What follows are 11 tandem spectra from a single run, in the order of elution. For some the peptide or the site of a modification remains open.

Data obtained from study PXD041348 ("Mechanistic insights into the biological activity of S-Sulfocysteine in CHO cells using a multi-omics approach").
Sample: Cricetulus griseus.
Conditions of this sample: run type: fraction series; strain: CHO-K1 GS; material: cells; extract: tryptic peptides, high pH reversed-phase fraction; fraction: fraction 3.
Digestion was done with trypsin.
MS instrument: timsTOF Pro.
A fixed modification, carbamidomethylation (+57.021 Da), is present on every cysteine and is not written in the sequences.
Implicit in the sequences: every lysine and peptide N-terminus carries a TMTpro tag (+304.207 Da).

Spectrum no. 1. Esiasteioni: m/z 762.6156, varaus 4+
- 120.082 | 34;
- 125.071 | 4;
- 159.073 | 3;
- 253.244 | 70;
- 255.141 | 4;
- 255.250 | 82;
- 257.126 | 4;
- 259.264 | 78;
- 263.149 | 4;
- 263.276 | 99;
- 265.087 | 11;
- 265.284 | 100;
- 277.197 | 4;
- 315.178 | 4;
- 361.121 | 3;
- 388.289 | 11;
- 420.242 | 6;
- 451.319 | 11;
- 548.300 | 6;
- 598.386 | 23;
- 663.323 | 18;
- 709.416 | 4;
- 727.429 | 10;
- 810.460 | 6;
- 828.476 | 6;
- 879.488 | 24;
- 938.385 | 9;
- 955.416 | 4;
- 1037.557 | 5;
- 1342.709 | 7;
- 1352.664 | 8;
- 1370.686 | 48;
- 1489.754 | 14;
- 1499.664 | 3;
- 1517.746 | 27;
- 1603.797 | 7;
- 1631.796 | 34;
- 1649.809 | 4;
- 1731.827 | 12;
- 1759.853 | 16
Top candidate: DQDCDKFNQCGT(-h2o)CTEFK
Confidence: favoured, 75%
Other candidates: DQDCDKFNQCGTCT(-h2o)EFK (outside chance, 15%)
The peaks do not settle the modification site.
Fragment assignments (best match):
120.082 → Imm-F
420.242 → b1
451.319 → y1
548.300 → b2
598.386 → y2
663.323 → b3
709.416 → y3-H2O
727.429 → y3
810.460 → y4-H2O
828.476 → y4
938.385 → b5
1352.664 → b6-H2O
1370.686 → b6
1489.754 → a7
1517.746 → b7
1603.797 → a8
1631.796 → b8
1759.853 → b9

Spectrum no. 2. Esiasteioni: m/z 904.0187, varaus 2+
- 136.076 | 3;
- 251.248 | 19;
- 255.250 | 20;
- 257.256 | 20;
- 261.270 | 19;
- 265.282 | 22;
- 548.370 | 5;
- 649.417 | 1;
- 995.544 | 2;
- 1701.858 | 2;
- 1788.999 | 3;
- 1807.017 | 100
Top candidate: LTQGYQYTPK
Confidence: probable, 90%
Fragment assignments:
136.076 → Imm-Y
548.370 → y2
649.417 → y3
995.544 → b6
1807.017 → precursor

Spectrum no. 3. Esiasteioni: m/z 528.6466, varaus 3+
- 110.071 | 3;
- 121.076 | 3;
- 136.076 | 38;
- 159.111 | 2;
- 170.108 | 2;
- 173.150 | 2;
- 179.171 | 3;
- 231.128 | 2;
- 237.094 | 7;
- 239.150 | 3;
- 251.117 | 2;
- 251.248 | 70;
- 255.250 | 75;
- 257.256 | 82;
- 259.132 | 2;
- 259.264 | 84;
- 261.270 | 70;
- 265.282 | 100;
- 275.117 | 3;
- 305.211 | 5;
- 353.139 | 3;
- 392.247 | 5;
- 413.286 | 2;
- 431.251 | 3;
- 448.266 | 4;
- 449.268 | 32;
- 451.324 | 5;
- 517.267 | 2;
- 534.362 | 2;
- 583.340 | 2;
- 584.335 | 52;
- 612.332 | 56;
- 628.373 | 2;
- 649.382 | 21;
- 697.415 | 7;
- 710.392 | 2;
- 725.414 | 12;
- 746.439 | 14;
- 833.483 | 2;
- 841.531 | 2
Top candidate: SGYLLPDT(-h2o)K
Confidence: uncertain, 60%
Other candidates: SGYLLPD(-h2o)TK (outside chance, 30%)
The peaks do not settle the modification site.
Fragment assignments (best match):
136.076 → Imm-Y
392.247 → b1
431.251 → b2-H2O
449.268 → b2
451.324 → y1
534.362 → y2
584.335 → a3
612.332 → b3
649.382 → y3
725.414 → b4
746.439 → y4

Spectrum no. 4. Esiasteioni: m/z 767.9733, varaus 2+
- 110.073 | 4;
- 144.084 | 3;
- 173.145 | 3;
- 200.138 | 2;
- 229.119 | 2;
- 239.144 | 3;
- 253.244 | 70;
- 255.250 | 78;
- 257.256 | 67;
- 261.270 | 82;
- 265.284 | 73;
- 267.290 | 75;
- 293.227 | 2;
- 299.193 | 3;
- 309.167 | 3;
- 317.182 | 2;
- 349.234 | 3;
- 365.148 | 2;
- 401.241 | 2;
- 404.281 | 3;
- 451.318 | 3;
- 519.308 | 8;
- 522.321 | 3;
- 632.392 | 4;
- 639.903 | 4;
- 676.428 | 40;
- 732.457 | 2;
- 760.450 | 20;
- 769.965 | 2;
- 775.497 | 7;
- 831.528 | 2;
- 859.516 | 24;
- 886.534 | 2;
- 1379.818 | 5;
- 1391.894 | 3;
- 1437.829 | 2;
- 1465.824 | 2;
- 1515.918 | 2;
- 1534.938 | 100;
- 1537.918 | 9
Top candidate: VDIQVPGAK
Confidence: secure, 99%
Fragment assignments:
404.281 → b1
451.318 → y1
519.308 → b2
632.392 → b3
676.428 → y4
732.457 → a4
760.450 → b4
775.497 → y5
831.528 → a5
859.516 → b5
886.534 → y6-NH3
1534.938 → precursor

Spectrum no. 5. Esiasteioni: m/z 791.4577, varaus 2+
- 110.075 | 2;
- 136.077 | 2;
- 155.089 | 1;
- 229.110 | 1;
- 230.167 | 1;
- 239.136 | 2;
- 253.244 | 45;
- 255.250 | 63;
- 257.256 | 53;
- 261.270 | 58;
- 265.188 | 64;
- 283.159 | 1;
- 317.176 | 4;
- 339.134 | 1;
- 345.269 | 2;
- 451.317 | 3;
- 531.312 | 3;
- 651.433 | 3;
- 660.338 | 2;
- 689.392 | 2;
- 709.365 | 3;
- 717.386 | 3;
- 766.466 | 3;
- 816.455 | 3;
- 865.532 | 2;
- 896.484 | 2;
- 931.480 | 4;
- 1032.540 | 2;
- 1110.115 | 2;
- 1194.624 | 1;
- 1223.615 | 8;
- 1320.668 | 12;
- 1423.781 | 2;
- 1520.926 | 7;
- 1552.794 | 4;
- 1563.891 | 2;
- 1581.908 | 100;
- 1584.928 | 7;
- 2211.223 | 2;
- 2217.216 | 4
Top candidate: PEWVDTVK
Confidence: probable, 90%
Fragment assignments:
451.317 → y1
531.312 → b2
651.433 → y3
689.392 → a3
717.386 → b3
766.466 → y4
816.455 → b4
865.532 → y5
931.480 → b5
1032.540 → b6
1581.908 → precursor

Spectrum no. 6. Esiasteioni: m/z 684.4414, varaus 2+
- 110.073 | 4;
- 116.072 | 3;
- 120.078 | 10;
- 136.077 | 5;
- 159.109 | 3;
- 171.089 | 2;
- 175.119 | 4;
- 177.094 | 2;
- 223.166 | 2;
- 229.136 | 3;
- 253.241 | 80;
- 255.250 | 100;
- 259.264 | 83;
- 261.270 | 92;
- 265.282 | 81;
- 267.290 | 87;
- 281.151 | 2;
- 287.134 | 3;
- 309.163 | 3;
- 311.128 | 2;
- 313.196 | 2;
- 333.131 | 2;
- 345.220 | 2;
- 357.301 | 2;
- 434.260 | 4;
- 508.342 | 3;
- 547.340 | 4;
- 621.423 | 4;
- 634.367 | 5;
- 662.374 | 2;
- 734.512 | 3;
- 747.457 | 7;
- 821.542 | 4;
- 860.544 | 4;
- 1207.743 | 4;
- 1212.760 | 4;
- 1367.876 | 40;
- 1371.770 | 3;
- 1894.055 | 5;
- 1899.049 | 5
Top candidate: ELSLLGK
Confidence: favoured, 65%
Fragment assignments:
434.260 → b1
508.342 → y2
547.340 → b2
621.423 → y3
634.367 → b3
734.512 → y4
747.457 → b4
821.542 → y5
860.544 → b5
1367.876 → precursor

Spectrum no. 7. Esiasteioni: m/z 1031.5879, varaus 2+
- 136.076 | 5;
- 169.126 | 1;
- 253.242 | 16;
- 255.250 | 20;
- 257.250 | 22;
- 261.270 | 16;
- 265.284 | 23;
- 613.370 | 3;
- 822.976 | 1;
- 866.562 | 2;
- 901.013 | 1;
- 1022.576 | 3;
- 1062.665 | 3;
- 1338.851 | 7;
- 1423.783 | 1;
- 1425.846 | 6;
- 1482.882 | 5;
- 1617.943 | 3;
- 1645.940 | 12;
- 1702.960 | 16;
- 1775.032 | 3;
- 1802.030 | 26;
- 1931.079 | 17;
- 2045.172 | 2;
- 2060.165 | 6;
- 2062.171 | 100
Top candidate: KEPVYLSGYGVEL
Confidence: secure, 99%
Fragment assignments:
136.076 → Imm-Y
866.562 → b2
1022.576 → precursor-H2O^2+
1062.665 → b4
1338.851 → b6
1425.846 → b7
1482.882 → b8
1617.943 → a9
1645.940 → b9
1702.960 → b10
1802.030 → b11
1931.079 → b12
2062.171 → precursor

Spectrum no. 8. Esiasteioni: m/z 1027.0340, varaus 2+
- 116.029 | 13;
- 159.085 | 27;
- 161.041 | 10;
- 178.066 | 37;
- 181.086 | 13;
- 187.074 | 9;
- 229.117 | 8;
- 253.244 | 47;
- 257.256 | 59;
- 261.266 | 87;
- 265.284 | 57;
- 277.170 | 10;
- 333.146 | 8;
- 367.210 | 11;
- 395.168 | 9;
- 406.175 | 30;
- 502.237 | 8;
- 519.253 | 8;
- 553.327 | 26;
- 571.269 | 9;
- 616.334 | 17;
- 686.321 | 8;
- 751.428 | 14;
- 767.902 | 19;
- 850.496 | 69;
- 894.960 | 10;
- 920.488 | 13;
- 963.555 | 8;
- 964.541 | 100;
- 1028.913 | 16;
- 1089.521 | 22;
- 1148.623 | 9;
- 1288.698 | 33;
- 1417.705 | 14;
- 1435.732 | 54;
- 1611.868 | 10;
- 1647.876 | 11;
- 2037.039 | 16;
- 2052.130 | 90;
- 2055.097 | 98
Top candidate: TFPTVNPSTGEVICQV
Confidence: secure, 99%
Fragment assignments:
229.117 → y2-NH3
406.175 → y3
502.237 → y4-NH3
519.253 → y4
553.327 → b2
571.269 → int PSTGEV
751.428 → b4
850.496 → b5
964.541 → b6
1089.521 → y10
1148.623 → b8
1435.732 → b11
1647.876 → b13

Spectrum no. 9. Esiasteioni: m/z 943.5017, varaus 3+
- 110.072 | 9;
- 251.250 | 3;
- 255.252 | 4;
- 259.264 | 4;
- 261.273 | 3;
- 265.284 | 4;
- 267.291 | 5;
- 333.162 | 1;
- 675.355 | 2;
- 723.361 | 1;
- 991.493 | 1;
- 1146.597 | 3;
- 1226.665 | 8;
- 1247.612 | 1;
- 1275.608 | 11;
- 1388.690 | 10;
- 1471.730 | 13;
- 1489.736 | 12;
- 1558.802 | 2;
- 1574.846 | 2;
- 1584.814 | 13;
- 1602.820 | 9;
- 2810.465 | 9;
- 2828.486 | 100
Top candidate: DASTQTTHELTIPNNLIGCIIGR
Confidence: uncertain, 60%
Fragment assignments:
110.072 → Imm-H
675.355 → y6
991.493 → b7-H2O
1226.665 → y11
1247.612 → a9
1275.608 → b9
1388.690 → b10
1471.730 → b11-H2O
1489.736 → b11
1584.814 → b12-H2O
1602.820 → b12
2828.486 → precursor

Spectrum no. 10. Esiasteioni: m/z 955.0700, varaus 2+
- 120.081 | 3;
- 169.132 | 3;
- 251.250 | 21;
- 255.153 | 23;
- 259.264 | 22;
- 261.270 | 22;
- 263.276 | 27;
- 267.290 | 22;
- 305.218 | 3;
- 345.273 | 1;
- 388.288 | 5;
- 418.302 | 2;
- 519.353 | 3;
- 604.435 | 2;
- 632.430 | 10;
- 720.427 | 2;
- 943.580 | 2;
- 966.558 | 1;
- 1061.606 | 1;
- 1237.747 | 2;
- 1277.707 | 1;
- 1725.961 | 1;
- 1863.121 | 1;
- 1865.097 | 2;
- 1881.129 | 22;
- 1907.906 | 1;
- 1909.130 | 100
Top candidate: ITLPVDFVT(-h2o)ADK
Confidence: outside chance, 25%
Other candidates: ITLPVDFVTAD(-h2o)K (outside chance, 15%)
The peaks do not settle the modification site.
Fragment assignments (best match):
120.081 → Imm-F
418.302 → b1
519.353 → b2
604.435 → a3
632.430 → b3
720.427 → y4
943.580 → b6
966.558 → y6
1277.707 → y9
1909.130 → precursor

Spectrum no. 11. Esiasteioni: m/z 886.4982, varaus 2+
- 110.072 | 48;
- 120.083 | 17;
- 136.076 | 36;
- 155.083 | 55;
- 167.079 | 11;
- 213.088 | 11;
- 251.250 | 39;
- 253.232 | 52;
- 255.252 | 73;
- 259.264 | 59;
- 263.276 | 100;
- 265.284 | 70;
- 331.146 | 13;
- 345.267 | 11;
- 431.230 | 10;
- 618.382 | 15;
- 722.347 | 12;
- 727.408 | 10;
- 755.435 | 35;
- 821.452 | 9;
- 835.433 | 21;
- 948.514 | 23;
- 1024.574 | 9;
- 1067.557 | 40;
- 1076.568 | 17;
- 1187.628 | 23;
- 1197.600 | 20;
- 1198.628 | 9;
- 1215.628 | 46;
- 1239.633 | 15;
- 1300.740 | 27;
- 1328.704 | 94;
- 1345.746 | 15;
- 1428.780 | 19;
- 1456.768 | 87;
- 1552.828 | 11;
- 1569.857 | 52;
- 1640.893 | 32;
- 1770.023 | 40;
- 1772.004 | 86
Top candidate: EALHPDTFIQLAL
Confidence: secure, 99%
Fragment assignments:
110.072 → Imm-H
618.382 → b3
755.435 → b4
1187.628 → a8
1215.628 → b8
1328.704 → b9
1428.780 → a10
1456.768 → b10
1552.828 → b11-NH3
1569.857 → b11
1640.893 → b12